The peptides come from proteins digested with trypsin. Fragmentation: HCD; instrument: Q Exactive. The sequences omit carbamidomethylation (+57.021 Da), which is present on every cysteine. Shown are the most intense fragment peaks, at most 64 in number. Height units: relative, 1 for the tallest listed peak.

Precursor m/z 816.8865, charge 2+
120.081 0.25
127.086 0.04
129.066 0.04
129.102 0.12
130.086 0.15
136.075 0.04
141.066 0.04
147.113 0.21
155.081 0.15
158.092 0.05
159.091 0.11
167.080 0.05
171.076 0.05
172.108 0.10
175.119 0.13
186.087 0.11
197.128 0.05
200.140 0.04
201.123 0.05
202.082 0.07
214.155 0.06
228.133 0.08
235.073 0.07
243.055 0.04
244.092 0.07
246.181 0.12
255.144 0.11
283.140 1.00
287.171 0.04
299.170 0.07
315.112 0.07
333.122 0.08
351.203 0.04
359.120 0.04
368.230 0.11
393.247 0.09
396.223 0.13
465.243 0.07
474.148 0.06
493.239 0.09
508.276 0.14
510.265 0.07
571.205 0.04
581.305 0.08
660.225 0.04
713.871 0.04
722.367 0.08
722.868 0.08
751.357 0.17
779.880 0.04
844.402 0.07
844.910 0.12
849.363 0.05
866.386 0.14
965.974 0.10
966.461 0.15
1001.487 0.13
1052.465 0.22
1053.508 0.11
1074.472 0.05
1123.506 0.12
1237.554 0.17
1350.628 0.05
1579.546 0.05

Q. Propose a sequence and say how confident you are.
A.
1) PGQINAWDNEDFVK [99%]

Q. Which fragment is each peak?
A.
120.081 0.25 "imm F"
127.086 0.04 "a2"
129.066 0.04 "unknown"
129.102 0.12 "y1-H2O"
130.086 0.15 "y1-NH3"
136.075 0.04 "unknown"
141.066 0.04 "unknown"
147.113 0.21 "y1"
155.081 0.15 "b2"
158.092 0.05 "int(GQ-CO)"
159.091 0.11 "imm W"
167.080 0.05 "unknown"
171.076 0.05 "unknown"
172.108 0.10 "unknown"
175.119 0.13 "unknown"
186.087 0.11 "int(GQ)"
197.128 0.05 "unknown"
200.140 0.04 "int(IN-CO)"
201.123 0.05 "unknown"
202.082 0.07 "unknown"
214.155 0.06 "unknown"
228.133 0.08 "int(IN)"
235.073 0.07 "unknown"
243.055 0.04 "unknown"
244.092 0.07 "int(NE)"
246.181 0.12 "y2"
255.144 0.11 "a3"
283.140 1.00 "b3"
287.171 0.04 "unknown"
299.170 0.07 "int(GQI)"
315.112 0.07 "unknown"
333.122 0.08 "unknown"
351.203 0.04 "unknown"
359.120 0.04 "int(DNE)"
368.230 0.11 "a4"
393.247 0.09 "y3"
396.223 0.13 "b4"
465.243 0.07 "unknown"
474.148 0.06 "int(DNED)"
493.239 0.09 "b5-NH3"
508.276 0.14 "y4"
510.265 0.07 "b5"
571.205 0.04 "unknown"
581.305 0.08 "b6"
660.225 0.04 "unknown"
713.871 0.04 "unknown"
722.367 0.08 "unknown"
722.868 0.08 "unknown"
751.357 0.17 "y6"
779.880 0.04 "unknown"
844.402 0.07 "unknown"
844.910 0.12 "unknown"
849.363 0.05 "y7-NH3"
866.386 0.14 "y7"
965.974 0.10 "unknown"
966.461 0.15 "unknown"
1001.487 0.13 "unknown"
1052.465 0.22 "y8"
1053.508 0.11 "unknown"
1074.472 0.05 "unknown"
1123.506 0.12 "y9"
1237.554 0.17 "y10"
1350.628 0.05 "y11"
1579.546 0.05 "unknown"